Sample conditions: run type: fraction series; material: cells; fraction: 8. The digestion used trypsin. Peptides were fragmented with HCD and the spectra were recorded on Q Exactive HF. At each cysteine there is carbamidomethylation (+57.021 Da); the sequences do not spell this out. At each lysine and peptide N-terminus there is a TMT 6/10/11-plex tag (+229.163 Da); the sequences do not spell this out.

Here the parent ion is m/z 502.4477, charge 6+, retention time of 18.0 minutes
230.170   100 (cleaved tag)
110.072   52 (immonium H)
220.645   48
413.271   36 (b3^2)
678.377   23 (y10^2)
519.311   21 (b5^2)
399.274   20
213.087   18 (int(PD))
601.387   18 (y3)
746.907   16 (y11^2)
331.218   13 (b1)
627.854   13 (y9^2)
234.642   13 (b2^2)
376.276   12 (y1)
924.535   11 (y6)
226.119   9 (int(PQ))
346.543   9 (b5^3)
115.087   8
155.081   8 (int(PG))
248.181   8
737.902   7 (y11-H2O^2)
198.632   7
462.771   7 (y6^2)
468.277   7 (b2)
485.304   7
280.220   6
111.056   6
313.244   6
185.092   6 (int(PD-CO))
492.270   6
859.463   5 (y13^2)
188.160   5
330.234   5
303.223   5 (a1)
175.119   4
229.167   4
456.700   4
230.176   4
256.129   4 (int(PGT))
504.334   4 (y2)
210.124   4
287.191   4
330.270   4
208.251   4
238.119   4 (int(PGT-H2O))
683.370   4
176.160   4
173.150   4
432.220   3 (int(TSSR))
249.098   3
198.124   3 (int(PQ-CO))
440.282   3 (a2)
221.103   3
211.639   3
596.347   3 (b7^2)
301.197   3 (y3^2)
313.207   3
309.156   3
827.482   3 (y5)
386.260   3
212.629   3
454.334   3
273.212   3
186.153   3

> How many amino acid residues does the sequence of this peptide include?
21 residues.

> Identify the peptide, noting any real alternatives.
- THKPDPGTPQHTSSRPPEPQK (high)

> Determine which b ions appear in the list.
b1, b2, b3, b5 and b7.

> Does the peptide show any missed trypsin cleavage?
Count: 0.